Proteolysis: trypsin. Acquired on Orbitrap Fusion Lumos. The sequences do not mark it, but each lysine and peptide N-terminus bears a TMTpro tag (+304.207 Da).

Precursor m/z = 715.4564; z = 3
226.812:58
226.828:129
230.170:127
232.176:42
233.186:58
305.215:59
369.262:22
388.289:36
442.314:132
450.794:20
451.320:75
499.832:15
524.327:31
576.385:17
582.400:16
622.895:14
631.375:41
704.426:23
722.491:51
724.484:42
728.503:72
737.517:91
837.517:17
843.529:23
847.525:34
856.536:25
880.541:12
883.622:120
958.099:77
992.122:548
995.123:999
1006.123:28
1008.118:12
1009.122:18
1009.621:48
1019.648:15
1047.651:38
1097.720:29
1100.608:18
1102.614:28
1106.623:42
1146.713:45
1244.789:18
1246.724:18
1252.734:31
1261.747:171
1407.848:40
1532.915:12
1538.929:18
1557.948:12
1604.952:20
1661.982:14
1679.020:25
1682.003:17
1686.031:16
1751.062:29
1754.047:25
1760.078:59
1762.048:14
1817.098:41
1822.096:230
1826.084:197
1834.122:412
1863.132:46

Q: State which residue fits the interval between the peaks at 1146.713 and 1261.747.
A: With a residue mass of 115.027, aspartate (D) matches the gap of 115.034.

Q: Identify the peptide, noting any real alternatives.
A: KYFVDKK (prob. 0.99)

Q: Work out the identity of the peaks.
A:
* 305.215 = intact tag
* 369.262 = b1++
* 442.314 = y2++
* 450.794 = b2++
* 451.320 = y1
* 499.832 = y3++
* 524.327 = b3++
* 622.895 = y5++
* 631.375 = b5++
* 704.426 = y6++
* 737.517 = b1
* 847.525 = b6++
* 883.622 = y2
* 1019.648 = a3
* 1047.651 = b3
* 1097.720 = y4
* 1146.713 = b4
* 1244.789 = y5
* 1261.747 = b5
* 1407.848 = y6

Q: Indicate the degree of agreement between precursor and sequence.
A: Calculation gives m/z 715.4577, hence an error of -1.8 ppm.